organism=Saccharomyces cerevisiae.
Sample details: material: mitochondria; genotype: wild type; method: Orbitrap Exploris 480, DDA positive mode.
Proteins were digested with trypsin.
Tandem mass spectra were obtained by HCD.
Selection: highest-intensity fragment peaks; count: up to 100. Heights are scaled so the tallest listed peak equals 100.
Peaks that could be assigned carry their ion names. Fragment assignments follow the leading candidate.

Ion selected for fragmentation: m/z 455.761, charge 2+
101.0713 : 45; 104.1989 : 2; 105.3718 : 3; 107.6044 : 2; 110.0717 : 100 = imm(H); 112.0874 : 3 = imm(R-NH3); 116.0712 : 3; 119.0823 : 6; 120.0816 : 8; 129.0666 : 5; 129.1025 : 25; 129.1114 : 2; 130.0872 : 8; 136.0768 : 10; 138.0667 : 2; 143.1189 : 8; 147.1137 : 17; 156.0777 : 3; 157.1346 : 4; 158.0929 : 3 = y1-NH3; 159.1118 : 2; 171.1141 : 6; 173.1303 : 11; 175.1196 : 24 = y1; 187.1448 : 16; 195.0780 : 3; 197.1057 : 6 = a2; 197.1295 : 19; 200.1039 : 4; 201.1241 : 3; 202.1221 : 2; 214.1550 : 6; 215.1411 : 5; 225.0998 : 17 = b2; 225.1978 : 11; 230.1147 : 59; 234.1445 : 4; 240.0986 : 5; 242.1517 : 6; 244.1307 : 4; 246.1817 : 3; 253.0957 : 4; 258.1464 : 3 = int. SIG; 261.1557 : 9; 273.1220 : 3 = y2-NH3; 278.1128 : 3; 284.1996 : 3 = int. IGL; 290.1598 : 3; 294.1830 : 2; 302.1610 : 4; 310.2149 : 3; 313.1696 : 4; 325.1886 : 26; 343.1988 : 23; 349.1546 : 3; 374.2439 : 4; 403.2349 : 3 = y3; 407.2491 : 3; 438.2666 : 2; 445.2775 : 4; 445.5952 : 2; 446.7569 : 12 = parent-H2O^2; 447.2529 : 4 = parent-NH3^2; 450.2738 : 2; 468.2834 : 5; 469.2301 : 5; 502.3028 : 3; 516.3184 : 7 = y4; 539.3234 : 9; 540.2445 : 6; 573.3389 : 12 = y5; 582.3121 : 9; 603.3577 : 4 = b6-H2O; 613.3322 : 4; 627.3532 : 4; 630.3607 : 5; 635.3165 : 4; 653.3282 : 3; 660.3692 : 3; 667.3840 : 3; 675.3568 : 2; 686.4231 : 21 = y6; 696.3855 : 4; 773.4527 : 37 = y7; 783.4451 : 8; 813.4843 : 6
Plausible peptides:
* HSIGLLDR, confident
Chemical formula: C39H67N13O12
Calculated mass: 909.5032 Da
Backbone bonds with an ion: 6 of 7
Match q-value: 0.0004
Protein match: Uncharacterized protein YLR283W, mitochondrial (YLR283W, Q05867)
Position in protein: 74-81
Residues whose order the peaks leave open: L6-D7
Likely co-fragmented peptide: SLDHSIAQAAINK, 3+, precursor 456.58. Ions: y1 147.1137, b2 201.1241, y2 261.1557, y3 374.2439, y4 445.2775, b5 540.2445, b6 653.3282